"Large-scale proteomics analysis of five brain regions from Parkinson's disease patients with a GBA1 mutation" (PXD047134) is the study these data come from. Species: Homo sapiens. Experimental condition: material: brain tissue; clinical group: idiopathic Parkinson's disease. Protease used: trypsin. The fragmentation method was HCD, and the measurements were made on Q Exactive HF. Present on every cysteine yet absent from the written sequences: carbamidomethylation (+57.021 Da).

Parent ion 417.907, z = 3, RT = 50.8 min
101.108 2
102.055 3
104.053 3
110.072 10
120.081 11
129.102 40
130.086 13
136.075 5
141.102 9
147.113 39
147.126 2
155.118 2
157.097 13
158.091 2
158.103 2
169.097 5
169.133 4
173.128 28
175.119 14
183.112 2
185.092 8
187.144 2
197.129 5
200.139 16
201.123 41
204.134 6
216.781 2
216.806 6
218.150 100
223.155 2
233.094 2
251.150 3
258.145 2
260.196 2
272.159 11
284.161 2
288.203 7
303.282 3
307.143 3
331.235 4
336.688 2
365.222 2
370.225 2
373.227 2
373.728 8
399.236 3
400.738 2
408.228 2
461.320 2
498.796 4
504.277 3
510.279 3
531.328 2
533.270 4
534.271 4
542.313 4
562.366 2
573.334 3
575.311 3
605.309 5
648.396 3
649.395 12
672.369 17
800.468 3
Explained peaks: {"175.12": "y1", "504.28": "y4", "575.31": "y5", "672.37": "y6", "336.69": "y6(2+)", "800.47": "y7", "400.74": "y7(2+)", "498.80": "y9(2+)", "542.31": "y10(2+)", "169.10": "b2", "158.09": "y1-NH3", "399.24": "y3-H2O", "141.10": "a2", "101.11": "immonium K", "102.06": "immonium E"}
Putative peptide: APSPVKPASLER
Probability: 90%
Calculated mass: 1250.6983 Da; Bonds covered: 7 of 11; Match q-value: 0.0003; From protein: SH3 and multiple ankyrin repeat domains protein 3 (SHANK3, Q9BYB0); Protein's organism: Homo sapiens; Observed mass: 1250.699 Da; Order taken from the database: A1-P2, P4-V5, S9-E11